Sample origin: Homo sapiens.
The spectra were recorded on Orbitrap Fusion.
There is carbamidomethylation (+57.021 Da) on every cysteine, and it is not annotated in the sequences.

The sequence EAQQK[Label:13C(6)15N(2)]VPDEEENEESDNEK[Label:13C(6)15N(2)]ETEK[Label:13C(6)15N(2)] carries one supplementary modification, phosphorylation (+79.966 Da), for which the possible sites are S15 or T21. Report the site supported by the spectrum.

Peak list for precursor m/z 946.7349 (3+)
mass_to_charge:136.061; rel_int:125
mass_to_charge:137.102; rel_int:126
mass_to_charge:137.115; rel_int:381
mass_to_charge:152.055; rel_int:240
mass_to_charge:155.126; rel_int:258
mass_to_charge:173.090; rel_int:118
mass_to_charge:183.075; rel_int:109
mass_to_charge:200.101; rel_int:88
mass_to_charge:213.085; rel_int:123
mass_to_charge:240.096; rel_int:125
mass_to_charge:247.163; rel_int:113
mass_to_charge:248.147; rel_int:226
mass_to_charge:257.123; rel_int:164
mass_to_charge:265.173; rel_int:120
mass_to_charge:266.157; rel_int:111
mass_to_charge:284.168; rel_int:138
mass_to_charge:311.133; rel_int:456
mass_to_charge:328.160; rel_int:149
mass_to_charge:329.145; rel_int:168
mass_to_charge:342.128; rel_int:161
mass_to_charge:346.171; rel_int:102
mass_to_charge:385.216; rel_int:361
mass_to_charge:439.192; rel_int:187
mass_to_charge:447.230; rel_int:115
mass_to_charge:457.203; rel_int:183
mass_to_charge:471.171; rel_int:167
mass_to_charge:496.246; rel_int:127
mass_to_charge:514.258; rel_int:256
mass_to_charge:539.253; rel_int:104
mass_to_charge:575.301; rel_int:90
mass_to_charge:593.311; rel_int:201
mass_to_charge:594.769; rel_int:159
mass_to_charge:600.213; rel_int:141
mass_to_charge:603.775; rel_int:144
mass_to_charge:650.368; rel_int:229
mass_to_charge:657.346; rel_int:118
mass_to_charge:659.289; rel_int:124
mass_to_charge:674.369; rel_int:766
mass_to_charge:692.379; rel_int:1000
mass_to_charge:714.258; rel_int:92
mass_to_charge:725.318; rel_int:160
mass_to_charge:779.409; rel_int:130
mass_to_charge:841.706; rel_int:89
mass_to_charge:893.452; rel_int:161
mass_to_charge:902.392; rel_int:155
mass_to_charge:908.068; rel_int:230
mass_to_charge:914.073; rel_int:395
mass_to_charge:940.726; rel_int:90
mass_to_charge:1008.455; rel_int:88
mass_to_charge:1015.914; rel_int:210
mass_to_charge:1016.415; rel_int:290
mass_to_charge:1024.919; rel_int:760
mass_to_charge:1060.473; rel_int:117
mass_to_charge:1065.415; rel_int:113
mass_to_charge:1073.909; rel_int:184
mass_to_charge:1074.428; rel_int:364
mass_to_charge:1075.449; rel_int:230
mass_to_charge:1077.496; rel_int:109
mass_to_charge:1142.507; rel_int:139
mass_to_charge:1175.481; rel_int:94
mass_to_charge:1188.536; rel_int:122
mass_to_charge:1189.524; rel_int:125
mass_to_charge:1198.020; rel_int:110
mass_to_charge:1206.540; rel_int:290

The location is S15: EAQQK[Label:13C(6)15N(2)]VPDEEENEES[Phospho]DNEK[Label:13C(6)15N(2)]ETEK[Label:13C(6)15N(2)]. S15 fits y3 at 385.216, y4 at 514.258 and y5 at 650.368; the alternative, T21, fails to.

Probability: 99%
Peak annotations: y1-H2O = 137.115; y1 = 155.126; a2 = 173.090; b2-H2O = 183.075; int AQ = 200.101; int PD = 213.085; int QQ = 257.123; int QK[Label:13C(6)15N(2)] = 265.173; y2-H2O = 266.157; y2 = 284.168; b3-H2O = 311.133; int AQQ = 328.160; b3 = 329.145; int PDE = 342.128; y3 = 385.216; b4-H2O = 439.192; y7 2+ = 447.230; b4 = 457.203; int PDEE = 471.171; y4-H2O = 496.246; y4 = 514.258; y9-H3PO4 2+ = 539.253; b5-H2O = 575.301; b5 = 593.311; int PDEEE = 600.213; y10-H3PO4 2+ = 603.775; y5 = 650.368; b6-H2O = 674.369; b6 = 692.379; int PDEEEN = 714.258; y12-H3PO4 2+ = 725.318; y6 = 779.409; y7 = 893.452; p-H3PO4 3+ = 914.073; p-H2O 3+ = 940.726; y17-H3PO4 2+ = 1024.919; y17 2+ = 1073.909; y17 2+ isotope = 1074.428; y9-H3PO4 = 1077.496; y19-H3PO4 2+ = 1142.507; y9 = 1175.481; y10-H3PO4 = 1206.540